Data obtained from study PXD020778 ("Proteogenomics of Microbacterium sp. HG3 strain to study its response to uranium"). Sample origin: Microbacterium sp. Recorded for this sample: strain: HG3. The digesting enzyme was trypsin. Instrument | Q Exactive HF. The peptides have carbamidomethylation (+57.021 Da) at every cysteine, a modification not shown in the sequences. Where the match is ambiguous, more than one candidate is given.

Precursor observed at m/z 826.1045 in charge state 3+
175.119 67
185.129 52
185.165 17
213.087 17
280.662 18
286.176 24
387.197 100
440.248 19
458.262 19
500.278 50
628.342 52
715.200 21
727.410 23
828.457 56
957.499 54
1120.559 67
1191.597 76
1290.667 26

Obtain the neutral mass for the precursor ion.
M = (m/z − 1.00728) × 3 = 2475.292 Da.

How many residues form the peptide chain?
24 amino acid residues.

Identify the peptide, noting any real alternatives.
ALTTALVDAGTTAVAYETVQLPDR
P(correct): 99%

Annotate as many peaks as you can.
m/z 175.12: y1
m/z 185.13: b2
m/z 213.09: int(PD)
m/z 286.18: b3
m/z 387.20: y3
m/z 440.25: b5-18
m/z 458.26: b5
m/z 500.28: y4
m/z 628.34: y5
m/z 727.41: y6
m/z 828.46: y7
m/z 957.50: y8
m/z 1120.56: y9
m/z 1191.60: y10
m/z 1290.67: y11

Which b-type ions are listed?
b2, b3 and b5.